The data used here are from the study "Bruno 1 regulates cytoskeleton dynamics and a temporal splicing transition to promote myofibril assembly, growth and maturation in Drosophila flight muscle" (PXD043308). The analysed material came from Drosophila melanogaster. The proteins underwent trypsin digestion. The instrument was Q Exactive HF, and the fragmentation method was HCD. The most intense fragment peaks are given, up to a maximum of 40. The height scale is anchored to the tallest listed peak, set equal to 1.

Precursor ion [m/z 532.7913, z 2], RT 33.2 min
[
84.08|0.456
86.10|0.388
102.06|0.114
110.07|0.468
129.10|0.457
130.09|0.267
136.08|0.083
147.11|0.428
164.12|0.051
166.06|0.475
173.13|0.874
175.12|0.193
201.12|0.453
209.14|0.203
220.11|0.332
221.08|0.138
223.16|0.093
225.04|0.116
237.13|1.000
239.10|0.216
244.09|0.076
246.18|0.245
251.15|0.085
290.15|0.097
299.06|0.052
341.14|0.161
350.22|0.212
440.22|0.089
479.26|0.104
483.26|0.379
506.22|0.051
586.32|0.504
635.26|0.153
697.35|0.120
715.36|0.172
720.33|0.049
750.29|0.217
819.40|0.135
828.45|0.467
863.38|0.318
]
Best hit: VHIEPNEVK
Estimated confidence: very high, 99%
Elemental formula: C47H77N13O15
Calculated mass: 1063.5662 Da
Error: +1.7 ppm
Backbone bonds with an ion: 6 of 8
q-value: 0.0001
From protein: GH04973p (Dmel\CG10194, Q9VIV6)
Protein positions: 206-214
Measured neutral mass: 1063.568 Da
Residues whose order the peaks leave open: P5-E7
Fragment annotation: 237.13 (b2) | 586.32 (y5) | 110.07 (Imm-H) | 828.45 (y7) | 129.10 (y1-H2O) | 84.08 (Imm-K-NH3) | 147.11 (y1) | 86.10 (Imm-L/I) | 483.26 (y8++) | 130.09 (y1-NH3) | 246.18 (y2) | 350.22 (b3) | 209.14 (a2) | 715.36 (y6) | 341.14 (internal-EPN) | 819.40 (b7) | 697.35 (y6-H2O) | 102.06 (Imm-E) | 479.26 (b4) | 223.16 (internal-HI-CO) | 440.22 (internal-PNEV) | 251.15 (internal-HI) | 244.09 (internal-NE)